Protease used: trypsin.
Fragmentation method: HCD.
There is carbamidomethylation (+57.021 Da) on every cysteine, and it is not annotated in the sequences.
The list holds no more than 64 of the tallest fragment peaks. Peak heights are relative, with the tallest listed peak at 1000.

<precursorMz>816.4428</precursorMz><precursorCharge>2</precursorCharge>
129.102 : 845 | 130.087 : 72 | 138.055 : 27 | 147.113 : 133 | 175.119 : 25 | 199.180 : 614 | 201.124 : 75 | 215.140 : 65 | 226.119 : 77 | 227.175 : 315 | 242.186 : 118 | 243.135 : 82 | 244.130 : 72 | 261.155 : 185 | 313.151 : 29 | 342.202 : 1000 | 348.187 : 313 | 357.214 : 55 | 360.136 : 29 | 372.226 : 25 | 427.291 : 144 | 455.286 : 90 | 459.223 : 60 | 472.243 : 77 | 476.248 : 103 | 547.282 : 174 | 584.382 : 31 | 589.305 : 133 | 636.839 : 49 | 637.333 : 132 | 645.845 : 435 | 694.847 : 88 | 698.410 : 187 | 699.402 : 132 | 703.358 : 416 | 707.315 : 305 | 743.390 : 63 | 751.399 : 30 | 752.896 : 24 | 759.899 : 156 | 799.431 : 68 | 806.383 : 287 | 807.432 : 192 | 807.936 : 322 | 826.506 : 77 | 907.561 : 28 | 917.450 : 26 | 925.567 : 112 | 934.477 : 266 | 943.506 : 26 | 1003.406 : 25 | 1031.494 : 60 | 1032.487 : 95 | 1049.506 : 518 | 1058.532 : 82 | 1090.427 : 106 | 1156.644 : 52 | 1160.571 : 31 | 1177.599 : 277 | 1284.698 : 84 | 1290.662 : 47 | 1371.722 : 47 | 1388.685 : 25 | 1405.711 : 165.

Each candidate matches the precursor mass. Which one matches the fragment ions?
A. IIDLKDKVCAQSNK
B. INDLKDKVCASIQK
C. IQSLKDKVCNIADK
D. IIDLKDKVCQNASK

A, IIDLKDKVCAQSNK. In terms of matched b and y ions, the counts are 25 for A, 3 for B, 3 for C and 20 for D.

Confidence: very strong
Labelled peaks:
y1-H2O 129.102
y1-NH3 130.087
y1 147.113
a2 199.180
b2 227.175
int. LK 242.186
y2-NH3 244.130
y2 261.155
b3 342.202
y3 348.187
int. DLK 357.214
int. CAQ 360.136
int. KDK 372.226
a4 427.291
b4 455.286
y4-NH3 459.223
int. DLKD 472.243
y4 476.248
y5 547.282
y10++ 589.305
y11-H2O++ 636.839
y11-NH3++ 637.333
y11++ 645.845
y12-NH3++ 694.847
b6 698.410
y12++ 703.358
y6 707.315
b13++ 743.390
y13++ 759.899
y7 806.383
precursor-H2O++ 807.432
precursor-NH3++ 807.936
b7 826.506
b8-H2O 907.561
y8-NH3 917.450
b8 925.567
y8 934.477
y9-H2O 1031.494
y9-NH3 1032.487
y9 1049.506
b10 1156.644
y10-NH3 1160.571
y10 1177.599
b11 1284.698
b12 1371.722
y12-NH3 1388.685
y12 1405.711